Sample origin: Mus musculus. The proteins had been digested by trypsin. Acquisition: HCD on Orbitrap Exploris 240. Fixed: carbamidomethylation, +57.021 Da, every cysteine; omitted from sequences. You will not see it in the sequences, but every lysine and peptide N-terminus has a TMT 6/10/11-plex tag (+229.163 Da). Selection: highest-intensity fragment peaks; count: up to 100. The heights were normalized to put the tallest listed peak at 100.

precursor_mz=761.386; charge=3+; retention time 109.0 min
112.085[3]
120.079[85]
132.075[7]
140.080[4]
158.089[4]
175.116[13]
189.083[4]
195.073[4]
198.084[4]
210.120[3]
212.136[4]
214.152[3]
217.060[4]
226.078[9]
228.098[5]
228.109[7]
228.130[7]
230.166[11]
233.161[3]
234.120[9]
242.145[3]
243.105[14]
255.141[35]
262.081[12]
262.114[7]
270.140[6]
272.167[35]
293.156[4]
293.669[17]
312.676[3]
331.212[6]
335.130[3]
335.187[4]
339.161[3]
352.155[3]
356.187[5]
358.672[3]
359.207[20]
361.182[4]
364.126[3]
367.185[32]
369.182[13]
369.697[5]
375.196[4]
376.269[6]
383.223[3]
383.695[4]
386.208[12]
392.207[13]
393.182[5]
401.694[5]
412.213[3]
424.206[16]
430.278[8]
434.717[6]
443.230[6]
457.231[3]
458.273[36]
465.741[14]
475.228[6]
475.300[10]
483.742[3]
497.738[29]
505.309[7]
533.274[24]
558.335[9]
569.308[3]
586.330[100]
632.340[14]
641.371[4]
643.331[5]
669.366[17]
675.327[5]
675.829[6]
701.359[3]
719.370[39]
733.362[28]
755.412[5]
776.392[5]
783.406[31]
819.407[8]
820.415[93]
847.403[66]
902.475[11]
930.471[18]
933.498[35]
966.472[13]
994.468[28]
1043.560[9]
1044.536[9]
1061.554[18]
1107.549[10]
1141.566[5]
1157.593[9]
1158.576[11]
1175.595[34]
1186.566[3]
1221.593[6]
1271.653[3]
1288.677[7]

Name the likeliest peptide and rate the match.
EVQM[+15.9949]NFLNQLTSVFNPR
Confidence: 0.99

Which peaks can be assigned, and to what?
586.330 (b3) | 820.415 (y7) | 120.079 (immonium F) | 847.403 (b5) | 719.370 (y6) | 458.273 (b2) | 933.498 (y8) | 272.167 (y2) | 255.141 (y2-NH3) | 1175.595 (y10) | 783.406 (b5-CH4SO) | 994.468 (b6) | 733.362 (b4) | 533.274 (y4) | 359.207 (b1) | 930.471 (b6-CH4SO) | 1061.554 (y9) | 669.366 (b4-CH4SO) | 243.105 (internal NQ) | 632.340 (y5) | 175.116 (y1) | 966.472 (a6) | 369.182 (y3-NH3) | 262.081 (internal M[+15.9949]N) | 386.208 (y3) | 230.166 (cleaved tag) | 1158.576 (y10-NH3) | 1107.549 (b7) | 1044.536 (y9-NH3) | 1157.593 (y10-H2O) | 558.335 (a3) | 1043.560 (b7-CH4SO) | 234.120 (internal NF-CO) | 819.407 (a5) | 430.278 (a2) | 262.114 (internal NF) | 228.130 (internal VQ) | 1288.677 (y11) | 1221.593 (b8) | 331.212 (a1) | 1141.566 (precursor(2+)) | 356.187 (internal LNQ) | 189.083 (internal TS) | 158.089 (y1-NH3) | 361.182 (internal VFN) | 375.196 (internal NFL) | 457.231 (internal NQLT) | 112.085 (immonium R-NH3) | 214.152 (internal QL-CO) | 242.145 (internal QL) | 1271.653 (y11-NH3) | 701.359 (y6-H2O) | 569.308 (b3-NH3)

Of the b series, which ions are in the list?
b1, b2, b3, b4, b5, b6, b7 and b8.

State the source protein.
E3 ubiquitin-protein ligase UBR4 (Ubr4, A2AN08), residues 188 to 204.